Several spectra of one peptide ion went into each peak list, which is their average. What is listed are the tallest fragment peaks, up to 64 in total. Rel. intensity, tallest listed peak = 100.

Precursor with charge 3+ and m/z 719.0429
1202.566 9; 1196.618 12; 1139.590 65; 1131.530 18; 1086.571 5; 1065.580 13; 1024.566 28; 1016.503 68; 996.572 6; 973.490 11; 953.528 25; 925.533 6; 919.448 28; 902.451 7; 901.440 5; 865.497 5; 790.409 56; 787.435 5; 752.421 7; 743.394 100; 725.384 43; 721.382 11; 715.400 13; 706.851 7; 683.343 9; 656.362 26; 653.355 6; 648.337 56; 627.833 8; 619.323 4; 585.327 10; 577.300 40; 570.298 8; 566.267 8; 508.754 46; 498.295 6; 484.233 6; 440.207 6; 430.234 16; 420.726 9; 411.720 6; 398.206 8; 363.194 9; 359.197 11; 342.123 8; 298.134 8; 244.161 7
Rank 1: RLDLSASPLADPEAAAFASPR
Confidence in the match: secure
PTMs: none | Elemental formula: C94H151N27O31 | Monoisotopic mass: 2154.1069 Da | Matched intensity: 87% | Cleavages seen: 14 of 20
Marked peaks:
1202.566 9 [y12]; 1196.618 12 [unknown]; 1139.590 65 [b11]; 1131.530 18 [y11]; 1086.571 5 [unknown]; 1065.580 13 [unknown]; 1024.566 28 [b10]; 1016.503 68 [y10]; 996.572 6 [a10]; 973.490 11 [unknown]; 953.528 25 [b9]; 925.533 6 [a9]; 919.448 28 [y9]; 902.451 7 [unknown]; 901.440 5 [y9-H2O]; 865.497 5 [unknown]; 790.409 56 [y8]; 787.435 5 [unknown]; 752.421 7 [unknown]; 743.394 100 [b7]; 725.384 43 [b7-H2O]; 721.382 11 [unknown]; 715.400 13 [a7]; 706.851 7 [y14++]; 683.343 9 [b13++]; 656.362 26 [b6]; 653.355 6 [unknown]; 648.337 56 [y6]; 627.833 8 [unknown]; 619.323 4 [unknown]; 585.327 10 [b5]; 577.300 40 [y5]; 570.298 8 [b11++]; 566.267 8 [y11++]; 508.754 46 [y10++]; 498.295 6 [b4]; 484.233 6 [unknown]; 440.207 6 [internal PEAAA]; 430.234 16 [y4]; 420.726 9 [b8++]; 411.720 6 [b8-H2O++]; 398.206 8 [unknown]; 363.194 9 [b7-H2O++]; 359.197 11 [y3]; 342.123 8 [internal DPE]; 298.134 8 [internal PEA]; 244.161 7 [unknown]

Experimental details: Sample source (organism): Zea mays. Fragmentation by CID.